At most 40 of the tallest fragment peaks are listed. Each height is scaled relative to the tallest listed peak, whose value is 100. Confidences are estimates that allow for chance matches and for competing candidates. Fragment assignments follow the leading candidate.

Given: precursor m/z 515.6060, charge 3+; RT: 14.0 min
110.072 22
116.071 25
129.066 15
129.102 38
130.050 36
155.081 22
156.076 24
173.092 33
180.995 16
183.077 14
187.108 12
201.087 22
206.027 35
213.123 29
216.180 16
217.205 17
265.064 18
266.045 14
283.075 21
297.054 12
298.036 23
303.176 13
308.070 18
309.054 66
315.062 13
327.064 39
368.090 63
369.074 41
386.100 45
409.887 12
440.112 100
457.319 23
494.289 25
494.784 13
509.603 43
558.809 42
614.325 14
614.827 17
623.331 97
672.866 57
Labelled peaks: 303.176 is y2 +RQ, 494.289 is y8^2+, 558.809 is y9^2+ +E, 623.331 is y10^2+ +E, 672.866 is y11^2+ +V, 201.087 is b2 +EA, 129.066 is y1-H2O, 130.050 is y1-NH3, 614.325 is y10-H2O^2+, 183.077 is b2-H2O, 173.092 is a2, 509.603 is p-H2O^3+, 614.827 is y10-H2O^2+ iso1
Peptide call: EAVEEKLRATDRQ (90%)
PTMs: none | Molecular formula: C63H109N21O24 | Theoretical neutral mass: 1543.7954 Da | Cleavages seen: 5 of 12 | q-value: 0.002 | Source protein: ADF-H domain-containing protein (HERILL_LOCUS11156, A0A7R8UWS6) | Location: 136-148 | Taxon: Hermetia illucens | Stretches of unproven order: E1-A2, K6-D11, R12-Q13

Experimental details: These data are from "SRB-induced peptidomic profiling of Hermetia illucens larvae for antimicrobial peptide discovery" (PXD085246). Species: Hermetia illucens. The study looks for antimicrobial peptides that black soldier fly larvae make when challenged with the sulfate-reducing bacterium Desulfovibrio vulgaris. Fifth-instar larvae injected with D. vulgaris were compared with untreated control larvae by peptidomics, and upregulated peptides were screened as antimicrobial candidates. Whole larvae collected 24 h after injection were ground in liquid nitrogen and lysed in 8 M urea with protease inhibitor, sonicated and centrifuged; peptides were collected by ultrafiltration and analysed by EASY-nLC 1200 nanoLC-MS/MS on a Q Exactive HF-X. Was there a digestion step? No, the peptides were measured without protease treatment. Peptides were fragmented with HCD and the spectra were recorded on Q Exactive HF-X.